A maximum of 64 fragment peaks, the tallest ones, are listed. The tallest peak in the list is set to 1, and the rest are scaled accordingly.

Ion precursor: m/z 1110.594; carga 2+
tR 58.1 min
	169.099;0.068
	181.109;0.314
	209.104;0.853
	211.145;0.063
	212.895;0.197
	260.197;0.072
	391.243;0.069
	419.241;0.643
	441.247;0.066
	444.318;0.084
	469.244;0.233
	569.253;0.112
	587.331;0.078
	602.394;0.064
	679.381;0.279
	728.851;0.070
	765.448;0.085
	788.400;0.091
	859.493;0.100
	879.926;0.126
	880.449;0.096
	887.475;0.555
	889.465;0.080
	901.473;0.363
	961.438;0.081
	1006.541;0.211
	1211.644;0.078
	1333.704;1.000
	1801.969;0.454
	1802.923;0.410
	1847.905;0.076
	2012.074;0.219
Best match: HAPLPASNVPQVEDYSAALLK
Conf.: almost certain
Other candidates: none
Formula: C100H158N26O31 | Backbone bonds with an ion: 11 of 20 | Species: Brucella abortus | Residues whose order the peaks leave open: H1-A2, P3-L4, P5-A6, S7-N8, P10-V12, E13-D14, S16-A17, L20-K21
Peak assignments: internal AP 169.099; a2 181.109; b2 209.104; internal PL 211.145; y2 260.197; a4 391.243; b4 419.241; y4 444.318; internal PASNV 469.244; internal PQVED 569.253; b6 587.331; y6 602.394; y7 765.448; b8 788.400; b17-H2O^2 879.926; b9 887.475; y17^2 901.473; y19^2 1006.541; b12 1211.644; y12 1333.704; b18 1847.905; y19 2012.074

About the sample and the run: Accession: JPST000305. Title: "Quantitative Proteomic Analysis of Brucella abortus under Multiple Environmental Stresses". Species sampled: Brucella abortus. Sample conditions: strain: 104-M; material: cells. Enzyme: trypsin. The spectra were recorded on Q Exactive.